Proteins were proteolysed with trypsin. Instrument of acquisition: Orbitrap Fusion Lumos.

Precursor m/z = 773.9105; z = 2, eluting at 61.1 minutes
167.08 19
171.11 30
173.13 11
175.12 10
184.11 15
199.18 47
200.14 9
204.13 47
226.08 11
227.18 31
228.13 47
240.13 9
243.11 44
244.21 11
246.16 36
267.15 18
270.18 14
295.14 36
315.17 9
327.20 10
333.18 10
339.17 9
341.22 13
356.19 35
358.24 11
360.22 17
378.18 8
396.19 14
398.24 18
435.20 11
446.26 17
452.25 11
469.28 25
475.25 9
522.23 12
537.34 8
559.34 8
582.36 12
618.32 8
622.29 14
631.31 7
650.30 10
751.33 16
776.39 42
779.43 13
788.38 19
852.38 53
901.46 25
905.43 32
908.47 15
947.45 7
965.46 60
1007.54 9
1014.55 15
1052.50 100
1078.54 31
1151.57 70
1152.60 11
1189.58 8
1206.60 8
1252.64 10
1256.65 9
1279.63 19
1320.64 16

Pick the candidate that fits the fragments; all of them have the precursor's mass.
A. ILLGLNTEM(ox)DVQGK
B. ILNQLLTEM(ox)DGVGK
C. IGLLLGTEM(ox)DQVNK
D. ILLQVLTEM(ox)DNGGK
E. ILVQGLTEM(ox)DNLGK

The answer is ILNQLLTEM(ox)DGVGK, option B. Series b and y, matched ions: 3 for A, 14 for B, 2 for C, 3 for D and 3 for E.

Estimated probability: 0.99
Annotated peaks: 199.18 = a2; 204.13 = y2; 227.18 = b2; 341.22 = b3; 356.19 = internal-LNQ; 360.22 = y4; 452.25 = b4-17; 469.28 = b4; 475.25 = y5; 582.36 = b5; 622.29 = y6; 751.33 = y7; 788.38 = y8-64; 852.38 = y8; 901.46 = y9-64; 947.45 = y9-18; 965.46 = y9; 1014.55 = y10-64; 1078.54 = y10; 1189.58 = y11-17; 1206.60 = y11; 1256.65 = y12-64; 1320.64 = y12